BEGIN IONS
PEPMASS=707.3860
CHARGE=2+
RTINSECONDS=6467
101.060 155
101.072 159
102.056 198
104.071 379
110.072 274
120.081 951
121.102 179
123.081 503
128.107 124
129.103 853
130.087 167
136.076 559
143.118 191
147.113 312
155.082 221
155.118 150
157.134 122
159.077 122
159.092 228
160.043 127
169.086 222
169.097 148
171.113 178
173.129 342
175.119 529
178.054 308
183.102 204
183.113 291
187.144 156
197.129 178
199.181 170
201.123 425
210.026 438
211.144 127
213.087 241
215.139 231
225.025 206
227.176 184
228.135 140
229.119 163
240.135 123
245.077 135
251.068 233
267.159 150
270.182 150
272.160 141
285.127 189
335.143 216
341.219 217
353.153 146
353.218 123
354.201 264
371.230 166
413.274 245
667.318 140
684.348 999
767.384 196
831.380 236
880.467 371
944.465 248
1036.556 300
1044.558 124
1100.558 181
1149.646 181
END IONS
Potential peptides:
- VTIGVLM(ox)PPWER, 99%
Modifications: oxidation on M7
Formula: C65H104N16O17S
Calculated monoisotopic mass: 1412.7486 Da
Intensity explained: 33%
Marked peaks: 102.056 -> imm. E | 159.092 -> imm. W | 173.129 -> a2 | 175.119 -> y1 | 183.113 -> b2-H2O | 201.123 -> b2 | 270.182 -> int IGV | 272.160 -> int TIG | 353.218 -> b4-H2O | 371.230 -> b4 | 667.318 -> y5-NH3 | 684.348 -> y5 | 767.384 -> y6-CH4SO | 831.380 -> y6 | 880.467 -> y7-CH4SO | 944.465 -> y7 | 1036.556 -> y9-CH4SO | 1100.558 -> y9 | 1149.646 -> y10-CH4SO

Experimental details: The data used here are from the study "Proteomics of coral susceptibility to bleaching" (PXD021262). The sample: organism: Montipora capitata; material: coral tissue and skeletal matrix. Peptides were generated by digestion with trypsin. Measured on Q Exactive (HCD).